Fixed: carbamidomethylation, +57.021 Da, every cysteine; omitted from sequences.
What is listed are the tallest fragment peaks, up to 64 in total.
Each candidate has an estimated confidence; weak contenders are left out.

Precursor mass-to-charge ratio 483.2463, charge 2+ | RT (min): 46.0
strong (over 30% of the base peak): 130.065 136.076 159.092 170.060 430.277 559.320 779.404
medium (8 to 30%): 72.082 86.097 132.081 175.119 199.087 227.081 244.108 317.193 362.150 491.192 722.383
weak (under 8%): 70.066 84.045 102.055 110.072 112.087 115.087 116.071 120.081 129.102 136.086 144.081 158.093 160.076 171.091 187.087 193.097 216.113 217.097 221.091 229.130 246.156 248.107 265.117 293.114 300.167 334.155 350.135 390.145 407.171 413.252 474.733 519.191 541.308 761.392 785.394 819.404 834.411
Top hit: WGYELAAR (0.99)
Modified residues: none
Precursor mass error: +1.4 ppm
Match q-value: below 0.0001
Protein match: Isocitrate dehydrogenase [NADP] (icd, Q1D6J3)
Residues: 240-247
Residues the ladder does not order: none
Ions assigned: 175.119 [y1]; 246.156 [y2]; 317.193 [y3]; 430.277 [y4]; 559.320 [y5]; 722.383 [y6]; 779.404 [y7]; 244.108 [b2]; 407.171 [b3]; 158.093 [y1-17]; 229.130 [y2-17]; 300.167 [y3-17]; 413.252 [y4-17]; 541.308 [y5-18]; 761.392 [y7-18]; 216.113 [a2]; 474.733 [prec-17^2]; 193.097 [internal GY-28]; 221.091 [internal GY]; 265.117 [internal YE-28]; 293.114 [internal YE]; 350.135 [internal GYE]; 84.045 [imm(E-18)]; 86.097 [imm(L/I)]; 102.055 [imm(E)]; 112.087 [imm(R-17)]; 136.076 [imm(Y)]; 159.092 [imm(W)]

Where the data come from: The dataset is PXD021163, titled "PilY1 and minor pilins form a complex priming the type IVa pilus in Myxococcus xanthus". This sample is of Myxococcus xanthus DK 1622 origin. Conditions of this sample: strain: DK1622 derivative. Cleaved with trypsin. Data were collected on Q Exactive.